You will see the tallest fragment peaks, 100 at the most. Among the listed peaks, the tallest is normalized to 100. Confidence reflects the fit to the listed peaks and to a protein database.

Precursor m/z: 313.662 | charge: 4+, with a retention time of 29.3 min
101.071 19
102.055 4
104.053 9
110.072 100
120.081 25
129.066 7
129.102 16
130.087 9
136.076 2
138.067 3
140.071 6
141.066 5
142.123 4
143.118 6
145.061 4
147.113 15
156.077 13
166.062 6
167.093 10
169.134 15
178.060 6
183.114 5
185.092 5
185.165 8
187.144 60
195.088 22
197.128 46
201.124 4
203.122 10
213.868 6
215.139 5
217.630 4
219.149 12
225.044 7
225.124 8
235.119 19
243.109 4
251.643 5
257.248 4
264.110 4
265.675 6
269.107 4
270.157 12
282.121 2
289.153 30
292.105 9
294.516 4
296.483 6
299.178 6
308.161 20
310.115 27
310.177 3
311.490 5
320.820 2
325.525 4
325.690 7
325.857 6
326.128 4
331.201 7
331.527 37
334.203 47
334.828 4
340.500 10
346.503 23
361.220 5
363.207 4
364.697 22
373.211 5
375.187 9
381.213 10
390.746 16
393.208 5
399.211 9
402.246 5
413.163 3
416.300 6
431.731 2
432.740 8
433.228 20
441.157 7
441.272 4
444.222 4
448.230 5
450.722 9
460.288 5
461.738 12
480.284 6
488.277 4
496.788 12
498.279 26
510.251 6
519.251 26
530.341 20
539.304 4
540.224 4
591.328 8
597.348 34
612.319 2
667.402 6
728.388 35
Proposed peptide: TLDGHMVVRSH, near certain
PTMs: none; Theoretical neutral mass: 1250.6190 Da; Backbone bonds with an ion: 9 of 10; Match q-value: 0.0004
Explained peaks:
immonium H: 110.072
a2: 187.144
b2-18: 197.128
y6: 728.388
y5: 597.348
y7^3: 289.153
int DGH: 310.115
y9^2: 519.251
y4: 498.279
y9^3: 346.503
y6^2: 364.697
int GH: 195.088
y8^3: 308.161
y7^2: 433.228
y1: 156.077
y8^2: 461.738
int GH-28: 167.093
y3: 399.211
immonium M: 104.053
int DGHM: 441.157
y5^2: 299.178
y9-18^2: 510.251
b2: 215.139
int HM: 269.107
int GHM: 326.128
y2: 243.109
y1-18: 138.067

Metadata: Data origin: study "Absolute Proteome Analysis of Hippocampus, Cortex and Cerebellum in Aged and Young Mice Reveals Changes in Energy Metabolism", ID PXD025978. The sample is from Mus musculus. Conditions of this sample: strain: C57BL/10J; extract: SDS lysate, MED FASP LysC and trypsin digest. The peptides come from proteins digested with trypsin. Spectra from Q Exactive HF, fragmentation method HCD.